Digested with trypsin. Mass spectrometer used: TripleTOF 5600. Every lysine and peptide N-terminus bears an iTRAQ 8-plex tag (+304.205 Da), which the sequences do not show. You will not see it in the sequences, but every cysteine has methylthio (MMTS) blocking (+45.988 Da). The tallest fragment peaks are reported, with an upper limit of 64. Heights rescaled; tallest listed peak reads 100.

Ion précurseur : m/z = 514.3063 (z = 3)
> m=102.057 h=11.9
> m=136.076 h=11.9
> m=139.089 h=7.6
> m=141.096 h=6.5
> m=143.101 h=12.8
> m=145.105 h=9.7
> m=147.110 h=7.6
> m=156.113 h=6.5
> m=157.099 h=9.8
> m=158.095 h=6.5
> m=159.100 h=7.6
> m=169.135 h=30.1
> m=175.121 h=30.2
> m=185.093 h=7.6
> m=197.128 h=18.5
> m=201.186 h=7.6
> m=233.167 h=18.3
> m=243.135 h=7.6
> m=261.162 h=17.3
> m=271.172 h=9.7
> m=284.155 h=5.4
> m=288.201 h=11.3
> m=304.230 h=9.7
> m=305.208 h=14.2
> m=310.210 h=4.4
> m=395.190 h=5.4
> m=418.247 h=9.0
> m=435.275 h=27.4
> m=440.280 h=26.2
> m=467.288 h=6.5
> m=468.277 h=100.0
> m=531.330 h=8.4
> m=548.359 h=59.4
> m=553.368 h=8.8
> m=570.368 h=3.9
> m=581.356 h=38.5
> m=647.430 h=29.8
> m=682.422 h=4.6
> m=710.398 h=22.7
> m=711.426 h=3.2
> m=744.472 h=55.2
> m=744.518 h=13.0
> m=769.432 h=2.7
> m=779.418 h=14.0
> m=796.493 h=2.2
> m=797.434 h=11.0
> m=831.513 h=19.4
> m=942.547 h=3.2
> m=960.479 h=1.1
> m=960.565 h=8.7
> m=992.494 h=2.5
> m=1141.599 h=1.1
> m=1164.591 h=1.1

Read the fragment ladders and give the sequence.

Neutral mass 1539.897 Da (precursor m/z 514.3063, 3+).

Start at 19.018 (water plus a proton) and follow the y series from the C-terminus:
y1 175.121: +156.103 = R
y2 288.201: +113.080 = L/I
y3 435.275: +147.074 = F
y4 548.359: +113.084 = L/I
y5 647.430: +99.071 = V
y6 744.472: +97.042 = P
y7 831.513: +87.041 = S
y8 960.565: +129.052 = E
From the final y ion to the whole peptide (MH+): 580.34 = a gap, perhaps L/I + Y, after taking off the terminal +304.21

Beginning at a proton (1.007), read the b ions from the N-terminus:
b1 468.277: +467.270 = Y with the terminal +304.21
b2 581.356: +113.079 = L/I
b3 710.398: +129.042 = E
b4 797.434: +87.036 = S

The match is the peptide YIESPVLFLR. Its calculated mass is 1539.897 Da. The ladders do not distinguish L from I.

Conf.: very strong
Assigned peaks: imm. Y at 136.076; SP-CO internal at 157.099; y1-NH3 at 158.095; PV-CO internal at 169.135; y1 at 175.121; SP internal at 185.093; PV internal at 197.128; LF-CO internal at 233.167; IE internal at 243.135; LF internal at 261.162; y2-NH3 at 271.172; y2 at 288.201; y3-NH3 at 418.247; y3 at 435.275; a1 at 440.280; b1 at 468.277; y4-NH3 at 531.330; y4 at 548.359; a2 at 553.368; PVLFL internal at 570.368; b2 at 581.356; y5 at 647.430; b3 at 710.398; y6 at 744.472; b4-H2O at 779.418; b4 at 797.434; y7 at 831.513; y8-H2O at 942.547; y8 at 960.565